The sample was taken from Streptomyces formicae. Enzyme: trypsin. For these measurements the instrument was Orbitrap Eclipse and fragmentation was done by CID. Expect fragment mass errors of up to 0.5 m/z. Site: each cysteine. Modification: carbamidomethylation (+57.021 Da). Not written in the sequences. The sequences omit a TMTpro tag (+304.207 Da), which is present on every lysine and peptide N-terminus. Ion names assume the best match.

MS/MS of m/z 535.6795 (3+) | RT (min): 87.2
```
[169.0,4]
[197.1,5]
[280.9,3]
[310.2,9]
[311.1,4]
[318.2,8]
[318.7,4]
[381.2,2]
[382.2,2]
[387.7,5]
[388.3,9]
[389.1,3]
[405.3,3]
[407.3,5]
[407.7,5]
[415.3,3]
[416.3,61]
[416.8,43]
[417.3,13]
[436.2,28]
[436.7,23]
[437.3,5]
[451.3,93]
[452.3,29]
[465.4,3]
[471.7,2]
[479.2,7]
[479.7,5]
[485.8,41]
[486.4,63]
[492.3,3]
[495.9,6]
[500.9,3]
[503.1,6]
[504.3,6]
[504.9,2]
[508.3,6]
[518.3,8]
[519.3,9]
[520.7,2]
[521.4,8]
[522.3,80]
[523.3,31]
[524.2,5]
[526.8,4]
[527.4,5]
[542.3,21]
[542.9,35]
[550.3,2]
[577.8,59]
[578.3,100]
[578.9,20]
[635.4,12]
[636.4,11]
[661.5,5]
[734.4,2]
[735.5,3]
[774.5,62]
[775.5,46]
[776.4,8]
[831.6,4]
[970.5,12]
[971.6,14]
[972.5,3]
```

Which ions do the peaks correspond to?
318.2: y3^2; 387.7: b5^2; 416.3: y5^2; 436.2: b6^2; 451.3: y1; 452.3: y1 13C; 485.8: b7^2; 508.3: y7^2; 522.3: y2; 523.3: y2 13C; 542.3: b8^2; 578.3: b9^2; 635.4: y3; 661.5: b4; 734.4: y4; 774.5: b5; 831.6: y5; 970.5: b7

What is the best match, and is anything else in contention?
LGDALPVLAK
Estimated confidence: confident